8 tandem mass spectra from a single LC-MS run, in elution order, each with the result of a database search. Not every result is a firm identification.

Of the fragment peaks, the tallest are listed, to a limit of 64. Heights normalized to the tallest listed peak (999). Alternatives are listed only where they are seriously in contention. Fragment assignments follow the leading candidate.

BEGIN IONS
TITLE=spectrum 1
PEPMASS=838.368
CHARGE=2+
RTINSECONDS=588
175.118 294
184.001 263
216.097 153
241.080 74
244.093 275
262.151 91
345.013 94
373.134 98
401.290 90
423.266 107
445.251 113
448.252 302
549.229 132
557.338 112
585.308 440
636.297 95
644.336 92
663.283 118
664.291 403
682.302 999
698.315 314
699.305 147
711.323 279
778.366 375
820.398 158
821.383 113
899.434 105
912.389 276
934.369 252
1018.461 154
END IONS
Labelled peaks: 585.308 = y5, 448.252 = y4, 175.118 = y1, 244.093 = b2, 216.097 = a2, 373.134 = b3, 262.151 = y2
First choice: NEEQ(+0.98)SGDSSRHSVSR - likely

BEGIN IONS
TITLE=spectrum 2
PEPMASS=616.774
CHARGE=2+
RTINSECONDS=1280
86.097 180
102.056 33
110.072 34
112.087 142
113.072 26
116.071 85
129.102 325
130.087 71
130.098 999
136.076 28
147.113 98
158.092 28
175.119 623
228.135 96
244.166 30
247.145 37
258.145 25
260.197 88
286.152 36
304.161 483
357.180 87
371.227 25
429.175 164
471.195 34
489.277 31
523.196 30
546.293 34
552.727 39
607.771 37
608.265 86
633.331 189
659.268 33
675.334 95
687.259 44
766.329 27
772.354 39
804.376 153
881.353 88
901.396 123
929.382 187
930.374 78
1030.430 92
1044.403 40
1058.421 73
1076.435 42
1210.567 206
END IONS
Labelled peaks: 175.119 = y1, 304.161 = y2, 929.382 = b7, 86.097 = L/I immonium, 429.175 = b3, 804.376 = y6, 112.087 = R-NH3 immonium, 901.396 = a7, 675.334 = y5, 1030.430 = a8, 608.265 = parent-NH3++, 1058.421 = b8, 687.259 = b5, 552.727 = y8++, 607.771 = parent-H2O++, 286.152 = y2-H2O, 471.195 = y7++, 546.293 = y4, 659.268 = a5, 102.056 = E immonium, 136.076 = Y immonium, 158.092 = y1-NH3
First choice: KYDEELEER, carrying a sodium ion in place of a proton (+21.982 Da) at an undetermined site - very likely

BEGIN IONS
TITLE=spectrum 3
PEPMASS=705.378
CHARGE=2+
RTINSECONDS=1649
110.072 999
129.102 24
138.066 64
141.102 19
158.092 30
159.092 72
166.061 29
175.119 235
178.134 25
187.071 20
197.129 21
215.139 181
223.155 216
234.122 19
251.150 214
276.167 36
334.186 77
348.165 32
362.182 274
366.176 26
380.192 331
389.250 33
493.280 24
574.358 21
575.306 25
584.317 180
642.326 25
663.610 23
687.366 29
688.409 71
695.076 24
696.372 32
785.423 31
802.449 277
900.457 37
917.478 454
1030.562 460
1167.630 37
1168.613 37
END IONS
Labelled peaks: 110.072 = H immonium, 1030.562 = y8, 917.478 = y7, 380.192 = b3, 802.449 = y6, 362.182 = b3-H2O, 175.119 = y1, 223.155 = internal LH-CO, 251.150 = internal LH, 215.139 = a2, 584.317 = y9++, 688.409 = y5, 900.457 = y7-NH3, 1167.630 = y9, 276.167 = y2, 389.250 = y3, 696.372 = parent-H2O++, 785.423 = y6-NH3, 158.092 = y1-NH3, 366.176 = internal HLD, 575.306 = y9-H2O++, 493.280 = b4
First choice: ELHLDNNK(+57.02)LTR - likely

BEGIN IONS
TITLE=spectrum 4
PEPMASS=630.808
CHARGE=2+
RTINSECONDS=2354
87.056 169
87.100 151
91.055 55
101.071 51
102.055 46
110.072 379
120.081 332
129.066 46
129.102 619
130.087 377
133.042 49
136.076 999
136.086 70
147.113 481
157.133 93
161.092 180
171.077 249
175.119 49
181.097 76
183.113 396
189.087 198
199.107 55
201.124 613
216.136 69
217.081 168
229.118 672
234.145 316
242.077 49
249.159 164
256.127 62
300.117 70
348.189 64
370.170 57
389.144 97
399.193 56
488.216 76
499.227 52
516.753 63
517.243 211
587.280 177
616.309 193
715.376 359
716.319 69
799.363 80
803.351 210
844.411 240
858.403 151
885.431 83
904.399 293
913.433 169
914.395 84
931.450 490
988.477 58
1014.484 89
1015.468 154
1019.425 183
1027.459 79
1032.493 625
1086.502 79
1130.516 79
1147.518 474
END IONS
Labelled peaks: none made
First choice: no peptide assigned

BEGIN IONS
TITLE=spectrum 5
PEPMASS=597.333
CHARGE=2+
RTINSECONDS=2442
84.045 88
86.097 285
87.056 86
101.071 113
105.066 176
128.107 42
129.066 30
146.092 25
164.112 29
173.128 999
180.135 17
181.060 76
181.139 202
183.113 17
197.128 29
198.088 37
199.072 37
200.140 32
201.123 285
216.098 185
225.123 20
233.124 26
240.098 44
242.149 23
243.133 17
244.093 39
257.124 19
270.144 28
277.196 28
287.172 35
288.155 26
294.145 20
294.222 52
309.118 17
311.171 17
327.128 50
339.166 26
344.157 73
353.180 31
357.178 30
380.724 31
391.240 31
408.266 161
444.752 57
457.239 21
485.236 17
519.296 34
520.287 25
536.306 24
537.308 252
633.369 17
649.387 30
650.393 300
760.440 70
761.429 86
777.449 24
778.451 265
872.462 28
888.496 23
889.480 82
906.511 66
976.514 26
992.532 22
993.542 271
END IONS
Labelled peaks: 173.128 = a2, 650.393 = y5, 86.097 = L/I immonium, 201.123 = b2, 993.542 = y8, 778.451 = y6, 537.308 = y4, 181.139 = y1, 216.098 = internal SQ, 408.266 = y3, 101.071 = Q immonium, 84.045 = E-H2O immonium, 761.429 = y6-NH3, 87.056 = N immonium, 889.480 = y7-NH3, 344.157 = internal SQQ, 760.440 = y6-H2O, 906.511 = y7, 444.752 = y7-H2O++, 294.222 = y2, 244.093 = internal EN, 198.088 = internal SQ-H2O, 519.296 = y4-H2O, 391.240 = y3-NH3, 380.724 = y6-H2O++, 357.178 = internal IEN, 164.112 = y1-NH3, 270.144 = b3-H2O, 277.196 = y2-NH3, 288.155 = b3, 976.514 = y8-NH3, 339.166 = internal IEN-H2O, 520.287 = y4-NH3, 242.149 = internal QI, 888.496 = y7-H2O, 457.239 = internal LSQQ, 225.123 = internal IE-H2O, 257.124 = internal QQ, 183.113 = b2-H2O, 243.133 = internal IE, 485.236 = internal QIEN, 633.369 = y5-NH3
First choice: SLSQQIENIR(+6.02) - near certain

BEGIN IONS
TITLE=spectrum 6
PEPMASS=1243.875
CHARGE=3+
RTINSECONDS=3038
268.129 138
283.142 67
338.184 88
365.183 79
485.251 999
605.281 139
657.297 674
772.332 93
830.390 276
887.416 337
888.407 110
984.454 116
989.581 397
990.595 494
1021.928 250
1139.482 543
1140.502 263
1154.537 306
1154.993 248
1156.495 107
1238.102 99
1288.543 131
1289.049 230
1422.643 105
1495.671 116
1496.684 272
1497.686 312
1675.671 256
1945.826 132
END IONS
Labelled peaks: 485.251 = y3, 657.297 = y5, 1139.482 = y9, 887.416 = b10, 1154.537 = b13, 830.390 = b9, 1675.671 = y15, 1154.993 = y22++, 1289.049 = y25++ M+1, 605.281 = b6, 268.129 = internal GPP(+15.99), 1288.543 = y25++, 984.454 = b11, 772.332 = y6, 338.184 = y2, 365.183 = internal P(+15.99)PGP, 283.142 = b3
First choice: GPQGHQGPAGPP(+15.99)GP(+15.99)PGPP(+15.99)GPP(+15.99)GVSGGGYDFGYDGDFYR - long shot / GPQGHQGPAGPP(+15.99)GPP(+15.99)GP(+15.99)P(+15.99)GPPGVSGGGYDFGYDGDFYR - long shot
These differ only in where the modification sits.

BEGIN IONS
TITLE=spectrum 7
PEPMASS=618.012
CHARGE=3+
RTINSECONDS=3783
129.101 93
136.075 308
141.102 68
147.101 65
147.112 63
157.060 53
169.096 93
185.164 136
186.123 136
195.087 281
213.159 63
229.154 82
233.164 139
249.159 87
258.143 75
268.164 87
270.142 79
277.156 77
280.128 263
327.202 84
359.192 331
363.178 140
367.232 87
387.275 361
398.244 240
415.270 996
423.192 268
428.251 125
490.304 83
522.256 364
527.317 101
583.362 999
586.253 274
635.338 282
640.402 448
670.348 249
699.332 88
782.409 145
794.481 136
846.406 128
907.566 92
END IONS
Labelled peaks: 640.402 = b5, 522.256 = y4-CH4SO, 359.192 = y3-CH4SO, 136.075 = Y immonium, 635.338 = y5-CH4SO, 586.253 = y4, 423.192 = y3, 782.409 = y6-CH4SO, 185.164 = a2, 794.481 = b7, 846.406 = y6, 428.251 = internal LEK(+57.02), 527.317 = b4, 129.101 = y1-H2O, 907.566 = b8, 699.332 = y5, 268.164 = internal LPG, 367.232 = internal PGLV, 258.143 = y2-H2O, 213.159 = b2, 147.112 = y1
First choice: VLEK(+57.02)LPGLVFLYM(+15.99)EK - likely

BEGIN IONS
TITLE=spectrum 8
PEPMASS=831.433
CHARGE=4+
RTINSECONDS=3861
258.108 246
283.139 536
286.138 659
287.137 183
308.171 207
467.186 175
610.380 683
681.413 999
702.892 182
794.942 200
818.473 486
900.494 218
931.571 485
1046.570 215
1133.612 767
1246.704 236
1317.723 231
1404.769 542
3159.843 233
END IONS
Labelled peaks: 681.413 = y5, 1133.612 = y9, 610.380 = y4, 286.138 = b3, 1404.769 = y12, 283.139 = internal PNA, 818.473 = y6, 931.571 = y7, 258.108 = internal ADA, 1246.704 = y10, 1317.723 = y11, 900.494 = y16++, 1046.570 = y8, 308.171 = internal VAH, 794.942 = y14++, 702.892 = y12++, 467.186 = internal HVDD
First choice: VADALTNAVAHVDDMPNALSALSDLHAHK(+57.02)LR - long shot / VADALTNAVAHVDDMPNALSALSDLHAH(+57.02)KLR - long shot
These differ only in where the modification sits.

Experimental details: Source organism: Homo sapiens. The study examines how intrinsic aging and photoaging change the proteomic composition of the human dermal extracellular matrix. Skin from six donors in two groups (likely young and aged) was sampled at the hip, the inner arm (sun-protected) and the forearm (sun-exposed). Each sample was split into sequential cellular, soluble ECM and insoluble ECM fractions, which were analysed separately. Cryo-milled skin was extracted step-wise into a cellular fraction (NaCl/CHAPS), a soluble ECM fraction (chaotrope) and an insoluble ECM fraction (CNBr digest). Each fraction was digested by FASP with trypsin and analysed by nanoLC C18 120-min gradient on an LTQ Orbitrap Velos with top-20 CID. Recorded for this sample: material: skin, hip; extract: cellular fraction (NaCl/CHAPS). Proteolysis: trypsin. Instrument | LTQ Orbitrap Velos.